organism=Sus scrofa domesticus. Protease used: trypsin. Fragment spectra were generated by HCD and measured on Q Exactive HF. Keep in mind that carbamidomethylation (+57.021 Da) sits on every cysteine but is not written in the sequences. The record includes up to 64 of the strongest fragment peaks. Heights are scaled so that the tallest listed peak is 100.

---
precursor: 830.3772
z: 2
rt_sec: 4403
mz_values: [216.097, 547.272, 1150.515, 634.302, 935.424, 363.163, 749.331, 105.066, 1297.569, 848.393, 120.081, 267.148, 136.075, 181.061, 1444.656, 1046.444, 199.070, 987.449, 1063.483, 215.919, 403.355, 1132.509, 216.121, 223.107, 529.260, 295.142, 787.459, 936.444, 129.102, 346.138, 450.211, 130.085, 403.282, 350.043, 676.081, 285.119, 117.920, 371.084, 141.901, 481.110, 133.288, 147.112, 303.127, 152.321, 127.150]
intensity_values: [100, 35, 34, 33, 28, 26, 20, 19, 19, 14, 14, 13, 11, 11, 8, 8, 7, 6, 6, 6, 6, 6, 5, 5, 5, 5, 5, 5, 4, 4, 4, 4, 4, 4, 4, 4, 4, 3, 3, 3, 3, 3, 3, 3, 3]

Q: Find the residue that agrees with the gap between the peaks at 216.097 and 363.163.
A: Delta = 147.066; match: phenylalanine (F) (residue mass 147.068).

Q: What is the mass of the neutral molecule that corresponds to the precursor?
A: 1658.740 Da. Working: subtract the proton mass 1.00728 from the m/z, then multiply by 2.

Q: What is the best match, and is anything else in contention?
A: SQFFSQSVDSPSSEK, 99%

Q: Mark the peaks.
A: imm. F (120.08), y_1-H2O (129.10), y_1-NH3 (130.09), y_1 (147.11), b_2-NH3 (199.07), b_2 (216.10), FF-CO internal (267.15), SQS-H2O internal (285.12), FF internal (295.14), SQS internal (303.13), b_3-NH3 (346.14), b_3 (363.16), y_4 (450.21), y_5-H2O (529.26), y_5 (547.27), y_6 (634.30), y_7 (749.33), y_8 (848.39), y_9 (935.42), y_10-NH3 (1046.44), y_10 (1063.48), y_11-H2O (1132.51), y_11 (1150.52), b_12 (1297.57), y_13 (1444.66)

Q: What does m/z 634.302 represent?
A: The annotation at m/z 634.302 is y_6, which stands for the last 6 residues (SPSSEK), charge 1+.

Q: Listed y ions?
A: y1, y4, y5, y6, y7, y8, y9, y10, y11 and y13.

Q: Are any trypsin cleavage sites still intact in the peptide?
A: There are none.